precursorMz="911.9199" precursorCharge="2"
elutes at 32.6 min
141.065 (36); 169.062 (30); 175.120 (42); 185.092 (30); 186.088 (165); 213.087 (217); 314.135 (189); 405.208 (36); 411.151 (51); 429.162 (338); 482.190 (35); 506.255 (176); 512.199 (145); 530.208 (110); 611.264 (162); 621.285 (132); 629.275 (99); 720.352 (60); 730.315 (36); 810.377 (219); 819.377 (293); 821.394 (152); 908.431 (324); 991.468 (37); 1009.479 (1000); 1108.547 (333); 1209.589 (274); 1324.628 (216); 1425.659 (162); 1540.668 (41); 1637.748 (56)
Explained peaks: 1009.479 y9+; 429.162 int PDTD; 1108.547 y10+; 908.431 y8+; 819.377 y15++; 1209.589 y11+; 810.377 y15-H2O++; 213.087 int PD; 1324.628 y12+; 314.135 int PDT; 506.255 y4+; 186.088 b2+; 1425.659 y13+; 821.394 y7+; 621.285 y5+; 530.208 int PDTDT; 629.275 int PDTDTV; 720.352 y6+; 1637.748 y15+; 175.120 y1+; 1540.668 y14+; 991.468 y9-H2O+; 405.208 y3+; 482.190 b5-NH3+; 185.092 int PD-CO; 169.062 b2-NH3+
Peptide matches:
1. ANPDTDTVTSTVDTTER (99%)
Modifications: none | Chemical formula: C72H119N21O34 | Theoretical neutral mass: 1821.8228 Da | Intensity explained: 92% | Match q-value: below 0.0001 | Organism: Amycolatopsis mediterranei | Order not shown by the fragments: A1-N2, T15-E16

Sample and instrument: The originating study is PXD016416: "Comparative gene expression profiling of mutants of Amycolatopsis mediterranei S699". Sample species: Amycolatopsis mediterranei S699. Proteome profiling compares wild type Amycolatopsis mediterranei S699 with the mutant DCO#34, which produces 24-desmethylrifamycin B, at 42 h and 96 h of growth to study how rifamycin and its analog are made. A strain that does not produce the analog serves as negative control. Recorded for this sample: material: cells. The digest was prepared with trypsin. The instrument in this experiment was Q Exactive.